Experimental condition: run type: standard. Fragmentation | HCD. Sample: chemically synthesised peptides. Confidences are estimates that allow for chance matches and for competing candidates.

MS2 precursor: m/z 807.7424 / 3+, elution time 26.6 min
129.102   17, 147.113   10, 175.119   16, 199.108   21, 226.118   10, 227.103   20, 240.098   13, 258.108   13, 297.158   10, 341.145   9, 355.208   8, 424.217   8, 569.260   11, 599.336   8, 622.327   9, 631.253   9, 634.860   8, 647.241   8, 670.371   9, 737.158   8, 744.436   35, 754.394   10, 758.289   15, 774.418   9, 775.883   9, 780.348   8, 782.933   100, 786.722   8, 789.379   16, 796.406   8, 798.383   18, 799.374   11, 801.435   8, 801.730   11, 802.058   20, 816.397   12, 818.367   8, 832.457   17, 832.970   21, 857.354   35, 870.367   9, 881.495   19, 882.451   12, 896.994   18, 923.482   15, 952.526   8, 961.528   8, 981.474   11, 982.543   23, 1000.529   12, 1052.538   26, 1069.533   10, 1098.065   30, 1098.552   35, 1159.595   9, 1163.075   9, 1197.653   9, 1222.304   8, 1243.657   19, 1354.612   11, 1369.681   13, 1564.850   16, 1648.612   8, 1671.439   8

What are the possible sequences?
PEGGC[+57.0215]QEVPQAASKTHGLLQASR
Estimated probability: 90%

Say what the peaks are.
175.119 [y1]; 199.108 [a2]; 226.118 [internal PQ]; 227.103 [b2]; 240.098 [internal QE-H2O]; 258.108 [internal QE]; 297.158 [internal PQA]; 341.145 [b4]; 599.336 [y11^2]; 634.860 [y12^2]; 670.371 [y13^2]; 744.436 [y7]; 758.289 [b7]; 774.418 [y15-NH3^2]; 782.933 [y15^2]; 801.730 [precursor-H2O^3]; 802.058 [precursor-NH3^3]; 832.457 [y16^2]; 857.354 [b8]; 881.495 [y8]; 896.994 [y17^2]; 982.543 [y9]; 1069.533 [y20^2]; 1098.065 [y21^2]; 1197.653 [y11]; 1564.850 [y15]

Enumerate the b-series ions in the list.
b2, b4, b7 and b8.

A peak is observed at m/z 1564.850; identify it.
m/z 1564.850 is due to y15, that is, the last 15 residues (PQAASKTHGLLQASR), charge 1+.

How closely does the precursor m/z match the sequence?
The deviation from the calculated m/z of 807.7362 is +7.7 ppm.

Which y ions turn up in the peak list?
y1, y7, y8, y9, y11, y12, y13, y15, y16, y17, y20 and y21.